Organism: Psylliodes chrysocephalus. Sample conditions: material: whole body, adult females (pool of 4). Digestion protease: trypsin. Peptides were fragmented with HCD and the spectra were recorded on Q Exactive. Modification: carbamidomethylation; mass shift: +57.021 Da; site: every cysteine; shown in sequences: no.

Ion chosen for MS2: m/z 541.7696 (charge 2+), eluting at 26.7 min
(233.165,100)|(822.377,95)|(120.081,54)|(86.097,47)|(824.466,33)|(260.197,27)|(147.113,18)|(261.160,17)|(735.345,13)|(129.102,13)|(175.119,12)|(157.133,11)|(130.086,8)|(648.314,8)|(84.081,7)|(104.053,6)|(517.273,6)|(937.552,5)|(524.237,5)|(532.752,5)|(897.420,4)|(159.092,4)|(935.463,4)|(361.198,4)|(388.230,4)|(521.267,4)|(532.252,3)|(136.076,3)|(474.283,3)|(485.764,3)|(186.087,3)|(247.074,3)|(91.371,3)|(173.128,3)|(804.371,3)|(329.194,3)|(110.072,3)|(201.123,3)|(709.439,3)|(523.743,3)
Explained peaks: imm. L/I (86.10), imm. M (104.05), imm. F (120.08), IS-CO internal (173.13), y1 (175.12), IS internal (201.12), a2 (233.17), b2 (261.16), y3 (388.23), y4 (517.27), y5 (648.31), y6 (735.35), y7-H2O (804.37), y7 (822.38), y8 (935.46)
Suggested sequence: FISSMENVR - almost certain
Modifications: none
Elemental formula: C46H75N13O15S
Mass error: +1.9 ppm
Matched intensity: 67%
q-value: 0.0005
Stretches of unproven order: N7-V8
Apparently also in the isolation window: TARPGLLDLK (2+), giving y1 (147.11), y2 (260.20), b3 (329.19), b7 (709.44), b8 (824.47), b9 (937.55)